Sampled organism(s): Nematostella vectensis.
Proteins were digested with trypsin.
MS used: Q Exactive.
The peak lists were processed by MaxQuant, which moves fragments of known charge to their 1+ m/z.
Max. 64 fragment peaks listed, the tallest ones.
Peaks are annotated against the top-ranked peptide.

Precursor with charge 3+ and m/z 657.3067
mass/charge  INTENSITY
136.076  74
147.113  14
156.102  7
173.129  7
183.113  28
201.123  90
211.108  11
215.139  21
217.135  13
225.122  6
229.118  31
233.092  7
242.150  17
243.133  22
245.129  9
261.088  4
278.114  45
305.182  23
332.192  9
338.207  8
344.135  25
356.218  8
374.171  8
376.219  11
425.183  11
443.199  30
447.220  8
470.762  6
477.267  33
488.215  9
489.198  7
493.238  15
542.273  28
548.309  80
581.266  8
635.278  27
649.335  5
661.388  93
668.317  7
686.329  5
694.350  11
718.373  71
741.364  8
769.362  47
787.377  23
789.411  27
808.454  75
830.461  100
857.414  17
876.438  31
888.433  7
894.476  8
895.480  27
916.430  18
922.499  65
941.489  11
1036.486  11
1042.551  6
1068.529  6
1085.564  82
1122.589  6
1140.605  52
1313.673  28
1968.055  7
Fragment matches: 136.076: immonium Y, 147.113: y1, 201.123: y2-NH3, 242.150: int AGL, 332.192: y3, 344.135: b2, 443.199: b3, 447.220: y4, 542.273: b4, 668.317: b6-H2O, 686.329: b6, 718.373: y7, 769.362: b7-H2O, 787.377: b7, 789.411: y8, 876.438: y9, 916.430: b8-H2O
Suggested sequence: [+43.0058]-YHVVSGTFC[+57.0215]SAGLTDNAK
Estimated confidence: good, 85%
Mods: carbamylation on the N-terminus and carbamidomethylation on C9 | Theoretical neutral mass: 1968.9000 Da | Precursor error: -0.9 ppm | Matched intensity: 32% | Backbone bonds with an ion: 11 of 17 | From protein: FAS1 domain-containing protein (NEMVEDRAFT_v1g170371, A7SGF7) | Location: 180-197